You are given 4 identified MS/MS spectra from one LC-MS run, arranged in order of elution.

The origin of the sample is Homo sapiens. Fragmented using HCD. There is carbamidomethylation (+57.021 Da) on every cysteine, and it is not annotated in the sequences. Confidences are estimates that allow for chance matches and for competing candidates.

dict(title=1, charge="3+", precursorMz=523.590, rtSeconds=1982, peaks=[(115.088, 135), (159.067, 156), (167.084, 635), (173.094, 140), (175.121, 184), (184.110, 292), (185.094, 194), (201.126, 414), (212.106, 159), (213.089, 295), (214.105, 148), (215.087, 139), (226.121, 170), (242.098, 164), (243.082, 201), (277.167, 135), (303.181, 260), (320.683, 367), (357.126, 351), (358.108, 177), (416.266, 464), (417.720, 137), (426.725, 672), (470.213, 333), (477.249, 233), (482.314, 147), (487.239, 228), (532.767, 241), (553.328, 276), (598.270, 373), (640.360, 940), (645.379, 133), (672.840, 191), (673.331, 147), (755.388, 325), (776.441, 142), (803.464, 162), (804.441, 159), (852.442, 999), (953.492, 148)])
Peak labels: {"PD-CO internal": 185.094, "PD internal": 213.089, "b2-H2O+": 242.098, "b2-NH3+": 243.082, "y4++": 277.167, "y2+": 303.181, "y5++": 320.683, "b3-H2O+": 357.126, "b3-NH3+": 358.108, "y3+": 416.266, "y7-H2O++": 417.720, "y7++": 426.725, "b4-H2O+": 470.213, "y8++": 477.249, "y9-NH3++": 532.767, "y4+": 553.328, "b5-H2O+": 598.270, "y5+": 640.360, "y6+": 755.388, "y7+": 852.442, "y8+": 953.492}
Assignment: QMDLQTPDSHLRQ
Confidence in the match: secure, 99%
Other contenders: none found
Mods: none
Monoisotopic mass: 1567.7413 Da

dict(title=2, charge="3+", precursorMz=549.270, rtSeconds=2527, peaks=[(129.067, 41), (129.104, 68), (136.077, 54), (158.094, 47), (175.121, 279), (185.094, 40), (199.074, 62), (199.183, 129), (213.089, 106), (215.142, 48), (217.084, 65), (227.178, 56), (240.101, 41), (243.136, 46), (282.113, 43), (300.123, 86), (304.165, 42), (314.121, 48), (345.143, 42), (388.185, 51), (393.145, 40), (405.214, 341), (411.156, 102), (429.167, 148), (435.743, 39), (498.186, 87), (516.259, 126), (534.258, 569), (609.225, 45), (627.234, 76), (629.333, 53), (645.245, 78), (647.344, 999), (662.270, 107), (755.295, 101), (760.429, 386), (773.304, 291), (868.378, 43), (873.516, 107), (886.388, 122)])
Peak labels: {"y1-NH3+": 158.094, "y1+": 175.121, "a2+": 185.094, "SE-H2O internal": 199.074, "LL-CO internal": 199.183, "b2+": 213.089, "LE-CO internal": 215.142, "SE internal": 217.084, "LL internal": 227.178, "LE internal": 243.136, "b3-H2O+": 282.113, "b3+": 300.123, "y2+": 304.165, "SEQ internal": 345.143, "y3-NH3+": 388.185, "y3+": 405.214, "b4-H2O+": 411.156, "b4+": 429.167, "b5-H2O+": 498.186, "y4+": 534.258, "b6-H2O+": 627.234, "y5-H2O+": 629.333, "b6+": 645.245, "y5+": 647.344, "b7-H2O+": 755.295, "y6+": 760.429, "b7+": 773.304, "b8-H2O+": 868.378, "y7+": 873.516, "b8+": 886.388}
Assignment: PDSESEQLLLETER
Confidence in the match: secure, 99%
Other contenders: none found
Mods: none
Monoisotopic mass: 1644.7843 Da

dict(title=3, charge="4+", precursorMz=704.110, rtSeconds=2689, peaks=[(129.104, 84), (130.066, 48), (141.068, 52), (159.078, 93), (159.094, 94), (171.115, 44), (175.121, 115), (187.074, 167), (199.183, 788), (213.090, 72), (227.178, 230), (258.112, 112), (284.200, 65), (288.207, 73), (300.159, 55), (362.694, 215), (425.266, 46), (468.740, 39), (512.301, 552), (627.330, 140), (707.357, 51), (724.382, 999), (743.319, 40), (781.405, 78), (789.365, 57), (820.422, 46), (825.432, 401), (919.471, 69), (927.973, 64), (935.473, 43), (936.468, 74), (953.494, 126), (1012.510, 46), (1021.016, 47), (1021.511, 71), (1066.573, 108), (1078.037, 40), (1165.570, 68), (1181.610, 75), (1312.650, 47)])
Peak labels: {"y1+": 175.121, "PD internal": 213.090, "y2+": 288.207, "y6++": 362.694, "y3+": 425.266, "y8-NH3++": 468.740, "y4+": 512.301, "y5+": 627.330, "y6-NH3+": 707.357, "y6+": 724.382, "y7+": 825.432, "y15-H2O++": 927.973, "y8-H2O+": 935.473, "y8-NH3+": 936.468, "y8+": 953.494, "y9+": 1066.573, "y10+": 1181.610, "y11+": 1312.650}
Assignment: (carb)-EVRELRDLYRQMDLQTPDSHLR
Confidence in the match: secure, 99%
Other contenders: none found
Mods: carbamylation on the N-terminus
Monoisotopic mass: 2812.4039 Da

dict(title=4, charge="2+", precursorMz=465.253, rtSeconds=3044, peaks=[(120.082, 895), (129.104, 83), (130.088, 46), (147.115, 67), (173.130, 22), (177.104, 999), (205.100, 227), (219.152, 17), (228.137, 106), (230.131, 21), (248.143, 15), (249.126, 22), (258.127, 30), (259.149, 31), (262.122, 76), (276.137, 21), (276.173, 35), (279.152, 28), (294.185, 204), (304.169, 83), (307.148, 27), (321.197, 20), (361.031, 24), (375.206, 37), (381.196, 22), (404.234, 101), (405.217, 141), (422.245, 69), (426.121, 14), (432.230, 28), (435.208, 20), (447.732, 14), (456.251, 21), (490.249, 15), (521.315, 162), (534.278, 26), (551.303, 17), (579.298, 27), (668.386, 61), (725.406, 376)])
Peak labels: {"immonium F": 120.082, "y1-H2O+": 129.104, "y1-NH3+": 130.088, "y1+": 147.115, "a2+": 177.104, "b2+": 205.100, "VQ internal": 228.137, "QF-CO internal": 248.143, "b3+": 262.122, "QF internal": 276.137, "y2-H2O+": 276.173, "y2+": 294.185, "GFV internal": 304.169, "FVQ internal": 375.206, "y3-H2O+": 404.234, "y3-NH3+": 405.217, "y3+": 422.245, "GFVQ internal": 432.230, "p-H2O++": 456.251, "b5-H2O+": 490.249, "y4+": 521.315, "y5+": 668.386, "y6+": 725.406}
Assignment: GFGFVQFK
Confidence in the match: probable, 90%
Other contenders: none found
Mods: none
Monoisotopic mass: 928.4807 Da